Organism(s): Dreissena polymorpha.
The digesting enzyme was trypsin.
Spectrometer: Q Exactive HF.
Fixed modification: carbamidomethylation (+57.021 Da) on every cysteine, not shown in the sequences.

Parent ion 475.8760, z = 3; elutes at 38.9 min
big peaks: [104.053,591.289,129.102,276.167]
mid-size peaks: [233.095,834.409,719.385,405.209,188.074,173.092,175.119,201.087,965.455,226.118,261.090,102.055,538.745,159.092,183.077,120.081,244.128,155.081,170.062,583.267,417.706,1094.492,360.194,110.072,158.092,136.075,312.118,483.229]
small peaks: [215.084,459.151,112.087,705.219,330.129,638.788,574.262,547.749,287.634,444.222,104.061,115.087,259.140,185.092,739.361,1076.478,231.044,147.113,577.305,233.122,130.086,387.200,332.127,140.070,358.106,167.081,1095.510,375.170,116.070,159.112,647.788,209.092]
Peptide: MEAEMDKWETR [confident]
Mods: none
Theoretical neutral mass: 1424.6064 Da
Matched intensity: 74%
Measured neutral mass: 1424.606 Da
Explained peaks: 102.055 -> Imm-E | 104.053 -> Imm-M | 112.087 -> Imm-R-NH3 | 158.092 -> y1-NH3 | 159.092 -> Imm-W | 173.092 -> int EA-CO | 175.119 -> y1 | 183.077 -> int EA-H2O | 201.087 -> int EA | 233.095 -> a2 | 244.128 -> int DK | 259.140 -> y2-NH3 | 261.090 -> b2 | 276.167 -> y2 | 287.634 -> y4-NH3^2 | 312.118 -> int EAE-H2O | 330.129 -> int EAE | 332.127 -> b3 | 360.194 -> y5^2 | 375.170 -> int MDK | 387.200 -> y3-H2O | 405.209 -> y3 | 417.706 -> y6^2 | 444.222 -> int KWE | 483.229 -> y7^2 | 538.745 -> y8-H2O^2 | 547.749 -> y8^2 | 574.262 -> y4-NH3 | 583.267 -> y9^2 | 591.289 -> y4 | 638.788 -> y10-H2O^2 | 647.788 -> y10^2 | 719.385 -> y5 | 834.409 -> y6 | 965.455 -> y7 | 1076.478 -> y8-H2O | 1094.492 -> y8